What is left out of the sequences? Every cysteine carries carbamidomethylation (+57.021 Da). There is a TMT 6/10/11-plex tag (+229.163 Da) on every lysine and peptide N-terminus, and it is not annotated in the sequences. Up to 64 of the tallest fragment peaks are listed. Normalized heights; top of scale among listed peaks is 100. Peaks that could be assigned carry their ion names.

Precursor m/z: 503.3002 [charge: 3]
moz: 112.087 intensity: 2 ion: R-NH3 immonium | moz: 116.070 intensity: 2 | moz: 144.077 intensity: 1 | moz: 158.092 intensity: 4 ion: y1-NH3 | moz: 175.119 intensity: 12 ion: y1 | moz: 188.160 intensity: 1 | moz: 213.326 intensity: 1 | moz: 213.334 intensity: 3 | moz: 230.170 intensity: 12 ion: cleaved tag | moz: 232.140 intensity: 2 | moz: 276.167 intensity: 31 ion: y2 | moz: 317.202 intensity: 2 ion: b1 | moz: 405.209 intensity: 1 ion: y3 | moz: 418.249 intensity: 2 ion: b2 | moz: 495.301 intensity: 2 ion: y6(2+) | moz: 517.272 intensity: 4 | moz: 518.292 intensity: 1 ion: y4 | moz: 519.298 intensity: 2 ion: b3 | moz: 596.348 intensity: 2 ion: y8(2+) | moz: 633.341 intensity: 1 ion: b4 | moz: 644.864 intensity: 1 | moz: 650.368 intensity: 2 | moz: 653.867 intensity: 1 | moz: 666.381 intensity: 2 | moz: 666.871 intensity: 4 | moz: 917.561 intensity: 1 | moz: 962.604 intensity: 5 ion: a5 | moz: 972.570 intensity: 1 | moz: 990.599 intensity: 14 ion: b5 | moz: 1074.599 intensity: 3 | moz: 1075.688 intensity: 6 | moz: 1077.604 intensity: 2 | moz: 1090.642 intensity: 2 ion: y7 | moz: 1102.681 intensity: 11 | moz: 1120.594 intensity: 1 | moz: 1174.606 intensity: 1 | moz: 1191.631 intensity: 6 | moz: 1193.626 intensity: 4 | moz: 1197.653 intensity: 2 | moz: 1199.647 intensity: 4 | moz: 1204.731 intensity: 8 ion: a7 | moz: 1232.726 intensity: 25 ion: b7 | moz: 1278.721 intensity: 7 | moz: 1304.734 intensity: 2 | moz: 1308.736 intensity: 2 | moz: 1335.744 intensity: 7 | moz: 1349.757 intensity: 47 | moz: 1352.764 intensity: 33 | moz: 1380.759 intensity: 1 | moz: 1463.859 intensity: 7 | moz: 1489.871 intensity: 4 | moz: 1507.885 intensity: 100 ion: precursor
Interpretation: STTNKLETR (99%)
Formula: C58[13C]8H116N16[15N]2O21
Precursor error: +1.1 ppm
Intensity explained: 57%
Cleavages seen: 8 of 8
Protein: Plakophilin-1 (PKP1, Q13835)
Residues: 318-326
Taxon: Homo sapiens

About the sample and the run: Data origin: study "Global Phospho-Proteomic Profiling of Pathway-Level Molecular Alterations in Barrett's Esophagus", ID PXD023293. Sample from Homo sapiens. Sample conditions: material: esophageal biopsy; multiplexed: Barrett's esophagus, paired adjacent normal and non-Barrett's control biopsies. The protease here was trypsin. The mass spectrometer used for acquisition was Q Exactive HF-X. These are deconvoluted peaks, so an ion of higher charge, the precursor included, can appear at its 1+ m/z.